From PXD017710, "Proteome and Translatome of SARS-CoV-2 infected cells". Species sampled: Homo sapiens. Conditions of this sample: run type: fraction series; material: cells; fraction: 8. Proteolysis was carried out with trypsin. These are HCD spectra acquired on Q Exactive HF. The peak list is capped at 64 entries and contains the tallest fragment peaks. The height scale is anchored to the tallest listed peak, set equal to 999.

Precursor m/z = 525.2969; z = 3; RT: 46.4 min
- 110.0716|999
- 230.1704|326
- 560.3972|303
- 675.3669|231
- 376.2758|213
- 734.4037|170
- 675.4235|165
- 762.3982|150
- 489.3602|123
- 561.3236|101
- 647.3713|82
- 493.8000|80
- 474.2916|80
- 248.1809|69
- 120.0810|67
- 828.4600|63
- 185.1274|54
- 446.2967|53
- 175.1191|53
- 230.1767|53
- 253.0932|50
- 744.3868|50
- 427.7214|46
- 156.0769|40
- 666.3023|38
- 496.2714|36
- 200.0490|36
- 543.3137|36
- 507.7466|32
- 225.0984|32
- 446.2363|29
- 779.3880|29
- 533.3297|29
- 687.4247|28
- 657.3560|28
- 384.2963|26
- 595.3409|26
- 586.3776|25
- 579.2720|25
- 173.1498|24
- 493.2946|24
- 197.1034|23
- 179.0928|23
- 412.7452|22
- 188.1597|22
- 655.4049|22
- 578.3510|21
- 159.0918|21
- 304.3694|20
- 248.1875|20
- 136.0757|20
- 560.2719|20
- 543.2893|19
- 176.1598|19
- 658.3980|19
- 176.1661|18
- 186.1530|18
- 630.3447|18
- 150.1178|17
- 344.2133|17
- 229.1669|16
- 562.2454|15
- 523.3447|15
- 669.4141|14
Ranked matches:
1) [TMT6plex]-PFSNSHN[Deamidated]ALK[TMT6plex] (0.99)
Modifications: a TMT 6/10/11-plex tag on the N-terminus, deamidation on N7 and a TMT 6/10/11-plex tag on K10; Elemental formula: C65[13C]8H114N16[15N]2O20; Theoretical neutral mass: 1572.8666 Da; Explained intensity: 75%; Bond coverage: 8 of 9; Taxon: Homo sapiens; Measured neutral mass: 1572.869 Da; Order not fixed by the main ion series: P1-F2
Identified fragments: 376.2758 is y1; 489.3602 is y2; 560.3972 is y3; 675.4235 is y4; 474.2916 is b2; 561.3236 is b3; 675.3669 is b4; 762.3982 is b5; 507.7466 is b7(2+); 658.3980 is y4-17; 543.3137 is b3-18; 657.3560 is b4-18; 744.3868 is b5-18; 446.2967 is a2; 533.3297 is a3; 647.3713 is a4; 734.4037 is a5; 185.1274 is AL internal; 197.1034 is SH-28 internal; 225.0984 is SH internal; 253.0932 is HN[Deamidated] internal; 110.0716 is imm H; 120.0810 is imm F; 230.1704 is whole tag